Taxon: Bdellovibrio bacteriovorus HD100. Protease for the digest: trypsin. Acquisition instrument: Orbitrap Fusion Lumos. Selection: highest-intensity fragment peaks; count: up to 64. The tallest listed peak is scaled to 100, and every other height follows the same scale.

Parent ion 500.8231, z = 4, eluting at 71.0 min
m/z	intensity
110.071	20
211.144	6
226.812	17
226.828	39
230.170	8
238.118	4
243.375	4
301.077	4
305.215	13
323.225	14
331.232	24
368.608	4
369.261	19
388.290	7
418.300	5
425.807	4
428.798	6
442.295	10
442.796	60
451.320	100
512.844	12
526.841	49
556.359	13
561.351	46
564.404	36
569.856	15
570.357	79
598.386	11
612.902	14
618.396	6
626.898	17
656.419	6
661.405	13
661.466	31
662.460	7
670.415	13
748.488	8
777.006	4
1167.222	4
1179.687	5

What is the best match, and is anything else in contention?
1) [TMTpro]-K[TMTpro]FPASLSPIK[TMTpro]	99%

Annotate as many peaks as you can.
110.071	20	?
211.144	6	internal PI
226.812	17	?
226.828	39	?
230.170	8	?
238.118	4	?
243.375	4	?
301.077	4	?
305.215	13	tag ion
323.225	14	?
331.232	24	y3++
368.608	4	?
369.261	19	b1++
388.290	7	?
418.300	5	?
425.807	4	?
428.798	6	?
442.295	10	?
442.796	60	b2++
451.320	100	y1+
512.844	12	?
526.841	49	b4++
556.359	13	?
561.351	46	b5-H2O++
564.404	36	y2+
569.856	15	?
570.357	79	b5++
598.386	11	?
612.902	14	?
618.396	6	?
626.898	17	b6++
656.419	6	?
661.405	13	b7-H2O++
661.466	31	?
662.460	7	?
670.415	13	b7++
748.488	8	y4+
777.006	4	?
1167.222	4	?
1179.687	5	?

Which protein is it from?
Uncharacterized protein (Bd1319, Q6MND9), residues 113 to 122.